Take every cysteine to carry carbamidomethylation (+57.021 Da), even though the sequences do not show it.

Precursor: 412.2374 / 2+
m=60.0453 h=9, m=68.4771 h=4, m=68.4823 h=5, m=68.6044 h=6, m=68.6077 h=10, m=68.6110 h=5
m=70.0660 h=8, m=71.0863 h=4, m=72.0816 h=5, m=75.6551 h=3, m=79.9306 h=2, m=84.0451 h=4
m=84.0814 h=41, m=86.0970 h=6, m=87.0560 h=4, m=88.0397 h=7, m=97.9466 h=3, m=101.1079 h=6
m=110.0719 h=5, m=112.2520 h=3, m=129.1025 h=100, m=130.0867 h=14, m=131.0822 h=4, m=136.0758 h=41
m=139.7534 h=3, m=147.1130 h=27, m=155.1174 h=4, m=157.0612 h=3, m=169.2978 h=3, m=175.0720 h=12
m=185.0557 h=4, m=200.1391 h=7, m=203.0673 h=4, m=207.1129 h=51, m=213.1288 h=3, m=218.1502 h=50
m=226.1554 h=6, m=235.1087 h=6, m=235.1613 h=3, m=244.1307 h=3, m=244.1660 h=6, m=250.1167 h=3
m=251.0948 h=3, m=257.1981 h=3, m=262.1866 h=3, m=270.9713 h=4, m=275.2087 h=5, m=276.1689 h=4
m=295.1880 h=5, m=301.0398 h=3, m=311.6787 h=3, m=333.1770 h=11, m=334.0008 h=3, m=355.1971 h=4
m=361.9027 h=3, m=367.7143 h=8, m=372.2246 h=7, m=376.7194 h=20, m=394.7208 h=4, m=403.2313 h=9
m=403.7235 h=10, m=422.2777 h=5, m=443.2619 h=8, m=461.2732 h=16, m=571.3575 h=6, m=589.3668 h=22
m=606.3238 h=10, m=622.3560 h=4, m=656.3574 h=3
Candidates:
1. AYKKDAK: near certain
Modifications: none
Theoretical neutral mass: 822.4600 Da
Cleavages seen: 6 of 6
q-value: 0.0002
Source protein: Large ribosomal subunit protein uL3 (rplC, P60448)
Protein's organism: Staphylococcus aureus
Matched peaks:
y1	147.11
y2	218.15
y3	333.18
y4	461.27
y5	589.37
y5^2+	295.19
y6^2+	376.72
b2	235.11
b5	606.32
y1-H2O	129.10
y1-NH3	130.09
y2-H2O	200.14
y4-H2O	443.26
y5-H2O	571.36
y6-H2O^2+	367.71
a2	207.11
precursor-H2O^2+	403.23
precursor-NH3^2+	403.72
internal KD	244.13
internal KK	257.20
internal KKD	372.22
immonium K-NH3	84.08
immonium D	88.04
immonium K	101.11
immonium Y	136.08

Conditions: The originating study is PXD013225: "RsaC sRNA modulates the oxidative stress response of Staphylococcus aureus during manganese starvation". This one is from Staphylococcus aureus. Cytoplasmic protein extracts from cells grown 6 h, trypsin digestion, label-free spectral count nanoLC-MS/MS (TripleTOF 5600 or Q Exactive), in triplicate. Experimental condition: material: cytoplasmic proteins; method: label-free nanoLC-MS/MS. Cleaved with trypsin.